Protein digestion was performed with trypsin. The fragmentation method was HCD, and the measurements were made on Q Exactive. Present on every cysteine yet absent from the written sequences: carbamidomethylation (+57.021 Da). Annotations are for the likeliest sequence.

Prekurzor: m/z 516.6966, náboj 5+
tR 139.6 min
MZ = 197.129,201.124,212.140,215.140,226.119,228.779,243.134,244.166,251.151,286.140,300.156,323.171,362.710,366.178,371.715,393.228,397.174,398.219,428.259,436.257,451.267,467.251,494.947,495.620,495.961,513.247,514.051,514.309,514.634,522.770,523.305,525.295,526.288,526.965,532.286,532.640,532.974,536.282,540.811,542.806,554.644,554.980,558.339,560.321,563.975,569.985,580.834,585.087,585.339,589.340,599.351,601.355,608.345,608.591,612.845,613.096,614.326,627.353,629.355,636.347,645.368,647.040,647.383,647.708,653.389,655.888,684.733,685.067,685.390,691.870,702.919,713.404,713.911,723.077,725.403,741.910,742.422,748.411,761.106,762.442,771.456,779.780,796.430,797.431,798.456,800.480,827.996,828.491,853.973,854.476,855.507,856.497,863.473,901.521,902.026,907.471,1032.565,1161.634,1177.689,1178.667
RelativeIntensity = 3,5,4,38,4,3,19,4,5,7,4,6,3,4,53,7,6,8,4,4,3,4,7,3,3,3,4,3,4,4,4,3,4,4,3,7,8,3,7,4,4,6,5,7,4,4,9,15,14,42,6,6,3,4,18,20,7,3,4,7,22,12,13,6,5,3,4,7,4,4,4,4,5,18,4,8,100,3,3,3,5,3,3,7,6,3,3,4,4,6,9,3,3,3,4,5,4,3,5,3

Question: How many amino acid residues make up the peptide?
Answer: 23 residues.

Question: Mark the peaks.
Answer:
a2: 215.140
internal-PQ: 226.119
b2: 243.134
y2: 244.166
internal-IH: 251.151
internal-GLD: 286.140
b3: 300.156
internal-PPQ: 323.171
y7-H2O(2+): 362.710
internal-DIH: 366.178
y7(2+): 371.715
y11(3+): 393.228
internal-IHF: 398.219
y8(2+): 428.259
internal-PPQL: 436.257
internal-KPPQ: 451.267
internal-DIHF: 513.247
y14(3+): 514.634
b14(3+): 532.974
y10(2+): 540.811
y5: 558.339
y11-NH3(2+): 580.834
y11(2+): 589.340
y16(3+): 601.355
y6-H2O: 627.353
y6: 645.368
y17(3+): 647.040
y12(2+): 653.389
y18(3+): 684.733
y18(3+) 13C: 685.067
y13(2+): 702.919
y19(3+): 723.077
y7-NH3: 725.403
b13-NH3(2+): 741.910
y7: 742.422
y14-H2O(2+): 762.442
y14(2+): 771.456
y21(3+): 779.780
y15(2+): 827.996
y15(2+) 13C: 828.491
b15-H2O(2+): 853.973
b15-NH3(2+): 854.476
y8: 855.507
y16(2+): 901.521
y16(2+) 13C: 902.026
b8-H2O: 907.471
y11: 1177.689

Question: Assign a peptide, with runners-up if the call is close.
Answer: IEGLDIHFIHVKPPQLPSGRTPK
Probability: 99%

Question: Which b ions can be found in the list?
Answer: b2, b3 and b14.

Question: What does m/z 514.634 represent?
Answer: The signal at m/z 514.634 corresponds to y14(3+), namely the last 14 residues (HVKPPQLPSGRTPK), charge 3+.

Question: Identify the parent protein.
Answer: Epoxide hydrolase 1 (Ephx1, Q9D379), residues 120 to 142.